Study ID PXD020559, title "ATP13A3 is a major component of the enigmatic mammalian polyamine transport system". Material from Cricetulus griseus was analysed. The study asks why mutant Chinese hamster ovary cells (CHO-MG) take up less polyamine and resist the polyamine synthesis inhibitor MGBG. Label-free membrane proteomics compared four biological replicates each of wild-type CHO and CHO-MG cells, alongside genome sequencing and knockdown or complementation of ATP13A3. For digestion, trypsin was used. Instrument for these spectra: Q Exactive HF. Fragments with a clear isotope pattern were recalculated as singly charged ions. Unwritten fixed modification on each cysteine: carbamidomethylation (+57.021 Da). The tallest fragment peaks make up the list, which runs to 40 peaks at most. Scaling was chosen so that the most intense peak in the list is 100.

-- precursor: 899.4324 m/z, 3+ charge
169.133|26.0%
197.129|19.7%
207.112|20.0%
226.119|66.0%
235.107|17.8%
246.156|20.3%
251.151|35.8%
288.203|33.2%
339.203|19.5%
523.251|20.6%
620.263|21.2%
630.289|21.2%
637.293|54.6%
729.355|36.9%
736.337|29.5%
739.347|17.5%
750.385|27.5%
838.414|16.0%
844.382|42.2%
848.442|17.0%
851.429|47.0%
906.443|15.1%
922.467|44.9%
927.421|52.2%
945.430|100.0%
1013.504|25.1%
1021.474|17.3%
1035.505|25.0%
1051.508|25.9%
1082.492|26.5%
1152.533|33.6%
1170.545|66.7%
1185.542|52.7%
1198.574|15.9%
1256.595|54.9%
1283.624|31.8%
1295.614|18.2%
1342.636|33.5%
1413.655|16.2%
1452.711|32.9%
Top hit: HLSEYVDTPQLASGFEATINNFDK
Confidence: 99%
PTMs: none
Elemental formula: C120H178N30O41
Calculated mass: 2695.2766 Da
Matched intensity: 63%
Backbone bonds with an ion: 15 of 23
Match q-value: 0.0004
Organism: Cricetulus griseus
Fragment ions: int. PQ = 226.12 | b2 = 251.15 | int. PQL = 339.20 | y4 = 523.25 | y5-NH3 = 620.26 | b5 = 630.29 | y5 = 637.29 | b6 = 729.36 | y6 = 750.39 | b7 = 844.38 | y7 = 851.43 | y8 = 922.47 | b8-H2O = 927.42 | b8 = 945.43 | y9 = 1051.51 | b10-H2O = 1152.53 | b10 = 1170.55 | y10 = 1198.57 | b11 = 1283.62 | y12 = 1342.64 | y13 = 1413.66